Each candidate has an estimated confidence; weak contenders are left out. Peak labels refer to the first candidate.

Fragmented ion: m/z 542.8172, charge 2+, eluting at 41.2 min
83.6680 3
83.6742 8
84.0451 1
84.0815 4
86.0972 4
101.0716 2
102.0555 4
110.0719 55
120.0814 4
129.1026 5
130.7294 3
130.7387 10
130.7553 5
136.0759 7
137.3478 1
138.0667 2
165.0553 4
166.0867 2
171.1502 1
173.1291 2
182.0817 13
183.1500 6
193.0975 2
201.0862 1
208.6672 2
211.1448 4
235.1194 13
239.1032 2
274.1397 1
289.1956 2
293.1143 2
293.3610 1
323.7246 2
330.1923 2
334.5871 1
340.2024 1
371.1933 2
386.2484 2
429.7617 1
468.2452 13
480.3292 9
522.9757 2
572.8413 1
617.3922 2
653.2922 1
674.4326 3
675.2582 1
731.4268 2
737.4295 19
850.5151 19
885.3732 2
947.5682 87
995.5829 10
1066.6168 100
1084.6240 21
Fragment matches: y3 at 274.14; y4 at 371.19; y5 at 468.25; y7 at 737.43; y8 at 850.52; y9 at 947.57; b2 at 235.12; b5 at 617.39; b9 at 995.58; b3-H2O at 330.19; precursor at 1084.62; internal PL-CO at 183.15; internal PL at 211.14; internal PLLR at 480.33; internal PLLRPP at 674.43; imm L/I at 86.10; imm H at 110.07
Proposed peptide: HPLLRPPPSA
Probability: 99%
Chemical formula: C50H81N15O12; Error: +0.9 ppm; Intensity explained: 56%; Bond coverage: 7 of 9; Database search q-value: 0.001; Protein match: Protein OS-9 (OS9, Q13438); Taxon: Homo sapiens; Measured neutral mass: 1083.620 Da; Residues the ladder does not order: L4-R5, P8-S9

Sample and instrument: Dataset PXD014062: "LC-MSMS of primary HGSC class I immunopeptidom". The specimen is from Homo sapiens. Conditions of this sample: material: ovarian tumor tissue; clinical group: high-grade serous ovarian carcinoma; extract: MHC class I immunoprecipitated peptides (W6/32). These peptides were analyzed without prior protease digestion. Tandem mass spectra were obtained on Q Exactive HF.